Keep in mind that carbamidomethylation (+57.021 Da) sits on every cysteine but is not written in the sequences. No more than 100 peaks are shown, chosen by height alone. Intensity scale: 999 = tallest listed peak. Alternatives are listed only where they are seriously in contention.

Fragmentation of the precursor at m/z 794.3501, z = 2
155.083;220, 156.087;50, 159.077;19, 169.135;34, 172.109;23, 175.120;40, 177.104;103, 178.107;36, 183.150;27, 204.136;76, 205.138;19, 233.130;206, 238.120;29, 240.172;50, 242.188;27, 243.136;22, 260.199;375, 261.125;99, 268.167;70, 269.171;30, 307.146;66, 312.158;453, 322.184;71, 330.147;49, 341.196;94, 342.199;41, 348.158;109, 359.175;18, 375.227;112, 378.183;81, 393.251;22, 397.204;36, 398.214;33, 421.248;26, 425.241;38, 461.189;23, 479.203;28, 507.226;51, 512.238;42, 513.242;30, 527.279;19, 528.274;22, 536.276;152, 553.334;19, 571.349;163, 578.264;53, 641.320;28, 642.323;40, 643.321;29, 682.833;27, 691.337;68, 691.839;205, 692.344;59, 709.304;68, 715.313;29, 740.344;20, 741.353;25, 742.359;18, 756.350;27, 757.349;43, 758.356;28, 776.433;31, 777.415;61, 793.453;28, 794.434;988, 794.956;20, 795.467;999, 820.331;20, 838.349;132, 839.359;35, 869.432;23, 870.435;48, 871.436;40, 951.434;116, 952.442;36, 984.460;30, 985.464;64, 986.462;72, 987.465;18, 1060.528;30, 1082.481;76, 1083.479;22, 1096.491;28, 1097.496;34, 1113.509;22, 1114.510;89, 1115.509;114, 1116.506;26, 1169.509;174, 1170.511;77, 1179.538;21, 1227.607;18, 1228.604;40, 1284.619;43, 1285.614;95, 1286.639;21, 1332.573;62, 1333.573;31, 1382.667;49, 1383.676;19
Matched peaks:
159.08  b2
238.12  b3-H2O
307.15  y2
378.18  y3
507.23  y4
578.26  y5
709.30  y6
715.31  y12²⁺
820.33  y7-H2O
838.35  y7
839.36  y7+i
951.43  y8
952.44  y8+i
1082.48  y9
1083.48  y9+i
1169.51  y10
1170.51  y10+i
1332.57  y11
1333.57  y11+i
ID: ASPYSMIEMAEACK
Conf.: 0.99
Modified residues: only the fixed ones; Molecular formula: C66H106N16O23S3; Calculated mass: 1586.6779 Da; Precursor error: +4.9 ppm; Explained intensity: 15%; Backbone bonds with an ion: 11 of 13; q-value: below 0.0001; Organism: Bombyx mori; Neutral mass: 1586.686 Da
Probably co-isolated: GFPGIEDLDNWHGK (2+, m/z 792.88): y2 204.14, y3 341.20, b4 359.18, y4 527.28, y5 641.32, y6 756.35, y7 869.43, y8 984.46, y9 1113.51

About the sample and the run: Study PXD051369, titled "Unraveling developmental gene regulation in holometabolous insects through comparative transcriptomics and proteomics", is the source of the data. The sample material stems from Bombyx mori. Conditions of this sample: material: whole animal; time: egg, freshly laid (white); stage: egg. Proteolytic enzyme: trypsin. These are HCD spectra acquired on Orbitrap Exploris 480.